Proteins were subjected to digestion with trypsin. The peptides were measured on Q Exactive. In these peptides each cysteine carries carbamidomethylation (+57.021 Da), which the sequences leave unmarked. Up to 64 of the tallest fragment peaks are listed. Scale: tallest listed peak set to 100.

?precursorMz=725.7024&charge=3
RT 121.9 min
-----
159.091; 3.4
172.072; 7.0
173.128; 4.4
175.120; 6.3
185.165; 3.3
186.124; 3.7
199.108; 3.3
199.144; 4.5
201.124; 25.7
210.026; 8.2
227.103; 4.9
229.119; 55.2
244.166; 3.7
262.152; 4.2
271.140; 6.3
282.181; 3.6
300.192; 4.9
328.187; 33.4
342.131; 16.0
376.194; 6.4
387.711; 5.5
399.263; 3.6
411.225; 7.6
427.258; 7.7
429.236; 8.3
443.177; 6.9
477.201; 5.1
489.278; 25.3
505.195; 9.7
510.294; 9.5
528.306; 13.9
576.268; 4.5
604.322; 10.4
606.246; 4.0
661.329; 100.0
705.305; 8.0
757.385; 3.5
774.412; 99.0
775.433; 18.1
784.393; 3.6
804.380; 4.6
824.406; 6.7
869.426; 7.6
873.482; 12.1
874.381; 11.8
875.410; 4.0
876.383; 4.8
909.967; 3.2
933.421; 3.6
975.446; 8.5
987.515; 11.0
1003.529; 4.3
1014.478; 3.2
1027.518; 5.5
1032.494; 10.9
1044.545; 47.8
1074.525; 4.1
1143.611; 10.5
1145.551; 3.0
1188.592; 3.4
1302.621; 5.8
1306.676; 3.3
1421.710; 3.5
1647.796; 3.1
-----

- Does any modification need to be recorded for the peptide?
  Negative.

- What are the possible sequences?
  VEVVTPEDYVGNVIGDLNSR
Confidence: 0.99

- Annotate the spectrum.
  661.33 = y6; 774.41 = y7; 229.12 = b2; 1044.55 = y10; 328.19 = b3; 201.12 = a2; 489.28 = y4; 342.13 = int. PED; 528.31 = b5; 873.48 = y8; 987.52 = y9; 1032.49 = b9; 1143.61 = y11; 505.20 = int. PEDY; 510.29 = b5-H2O; 429.24 = int. EVVT; 427.26 = b4; 869.43 = b8; 172.07 = int. GN; 443.18 = int. TPED; 824.41 = y15(2+); 376.19 = y3; 271.14 = int. VGN; 175.12 = y1; 1302.62 = b12; 1027.52 = y10-NH3; 387.71 = y7(2+); 227.10 = int. PE; 300.19 = a3; 199.14 = int. VV; 262.15 = y2; 399.26 = a4; 1421.71 = y13; 757.39 = y7-NH3; 1188.59 = b11; 1306.68 = y12; 199.11 = int. TP; 1014.48 = b9-H2O; 1647.80 = y15

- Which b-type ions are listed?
  b2, b3, b4, b5, b8, b9, b11 and b12.

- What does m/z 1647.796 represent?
  m/z 1647.796: y15, the last 15 residues (PEDYVGNVIGDLNSR), charge 1+.

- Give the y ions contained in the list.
  y1, y2, y3, y4, y6, y7, y8, y9, y10, y11, y12, y13 and y15.

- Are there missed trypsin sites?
  It has none.